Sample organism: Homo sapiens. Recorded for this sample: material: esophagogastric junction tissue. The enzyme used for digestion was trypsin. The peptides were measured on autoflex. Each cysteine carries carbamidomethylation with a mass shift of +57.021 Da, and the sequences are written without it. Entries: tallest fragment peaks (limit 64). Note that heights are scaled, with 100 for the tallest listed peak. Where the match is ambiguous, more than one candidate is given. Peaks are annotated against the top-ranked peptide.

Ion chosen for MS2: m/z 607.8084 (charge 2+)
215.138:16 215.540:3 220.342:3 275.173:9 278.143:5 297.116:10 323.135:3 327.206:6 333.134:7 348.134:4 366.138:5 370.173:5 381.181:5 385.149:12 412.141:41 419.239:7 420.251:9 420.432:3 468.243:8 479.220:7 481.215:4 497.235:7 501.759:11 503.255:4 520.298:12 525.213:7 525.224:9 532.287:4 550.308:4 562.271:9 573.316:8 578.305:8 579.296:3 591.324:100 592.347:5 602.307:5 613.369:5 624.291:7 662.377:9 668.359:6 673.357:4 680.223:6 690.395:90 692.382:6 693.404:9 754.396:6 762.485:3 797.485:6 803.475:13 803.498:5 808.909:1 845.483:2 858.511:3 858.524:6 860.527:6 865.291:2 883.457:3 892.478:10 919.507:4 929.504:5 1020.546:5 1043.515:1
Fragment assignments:
419.239: y(3)
591.324: y(5)
690.395: y(6)
803.475: y(7)
297.116: b(3)
412.141: b(4)
525.224: b(5)
624.291: b(6)
503.255: y(4)-NH3
573.316: y(5)-H2O
673.357: y(6)-NH3
215.138: TL internal
Peptide matches:
  (pyro)-QANDLVATLMR (prob. 0.99)
Modifications: cyclisation to pyroglutamate on the N-terminus
Elemental formula: C51H87N15O17S
Calculated mass: 1213.6125 Da
Explained intensity: 52%
Cleavages seen: 5 of 10
From protein: Unconventional myosin-If (MYO1F, O00160)
Residues: 566-576
Taxon: Homo sapiens
Neutral mass: 1213.602 Da